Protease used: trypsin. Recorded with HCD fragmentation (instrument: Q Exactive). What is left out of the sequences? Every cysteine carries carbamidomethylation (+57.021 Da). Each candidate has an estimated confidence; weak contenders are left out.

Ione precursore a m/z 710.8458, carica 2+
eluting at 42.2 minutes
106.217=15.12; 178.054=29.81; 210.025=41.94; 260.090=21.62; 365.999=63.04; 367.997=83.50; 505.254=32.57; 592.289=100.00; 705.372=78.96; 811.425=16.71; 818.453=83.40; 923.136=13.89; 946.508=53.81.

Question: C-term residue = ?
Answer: Arginine (R).

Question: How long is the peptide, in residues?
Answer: Its length is 13 residues.

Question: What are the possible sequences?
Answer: SDGSQQLLSGCLR
Certainty: 99%

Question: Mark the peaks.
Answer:
260.090  b3
505.254  y4
592.289  y5
705.372  y6
818.453  y7
946.508  y8

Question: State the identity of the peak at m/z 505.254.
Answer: The ion at m/z 505.254 is y4, corresponding to the last 4 residues (GCLR), charge 1+.

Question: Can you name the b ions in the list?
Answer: b3.

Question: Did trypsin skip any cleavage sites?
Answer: Missed sites: 0.

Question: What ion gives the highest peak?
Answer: Ion: y5. m/z: 592.289. Corresponds to the last 5 residues (SGCLR), charge 1+.